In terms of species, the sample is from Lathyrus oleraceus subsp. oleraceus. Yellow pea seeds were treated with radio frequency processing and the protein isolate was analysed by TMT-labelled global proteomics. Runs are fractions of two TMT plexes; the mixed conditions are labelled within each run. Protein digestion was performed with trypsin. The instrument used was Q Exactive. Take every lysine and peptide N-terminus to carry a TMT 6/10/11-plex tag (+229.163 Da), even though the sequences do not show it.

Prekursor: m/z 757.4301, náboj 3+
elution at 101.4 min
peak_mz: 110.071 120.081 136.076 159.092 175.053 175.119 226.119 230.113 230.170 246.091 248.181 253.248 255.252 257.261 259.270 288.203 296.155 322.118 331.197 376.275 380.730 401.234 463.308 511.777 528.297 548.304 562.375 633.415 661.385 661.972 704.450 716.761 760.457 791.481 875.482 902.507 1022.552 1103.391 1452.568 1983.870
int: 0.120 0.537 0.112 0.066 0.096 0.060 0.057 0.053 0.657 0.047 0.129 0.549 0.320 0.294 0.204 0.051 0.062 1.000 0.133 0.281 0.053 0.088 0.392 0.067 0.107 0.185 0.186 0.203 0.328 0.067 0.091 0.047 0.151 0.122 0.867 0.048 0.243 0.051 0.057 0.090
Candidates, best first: {"GNFLVDFLMGGVSAAVSK": "99%"}
Elemental formula: C98[13C]8H170N22[15N]2O28S
Monoisotopic mass: 2269.2546 Da
Mass error: +6.1 ppm
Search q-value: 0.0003
From protein: ADP/ATP translocase (KIW84_044928, A0A9D5ATK2)
Location: 70-87
Order not shown by the fragments: G1-N2, L8-V12
Assigned peaks:
- b6+, 875.482
- whole tag, 230.170
- immonium F, 120.081
- y2+, 463.308
- b4+, 661.385
- y1+, 376.275
- b7+, 1022.552
- y4+, 633.415
- y3+, 562.375
- b3+, 548.304
- b5+, 760.457
- y6+, 791.481
- y5+, 704.450
- b2+, 401.234
- internal SAA, 230.113
- internal MGG, 246.091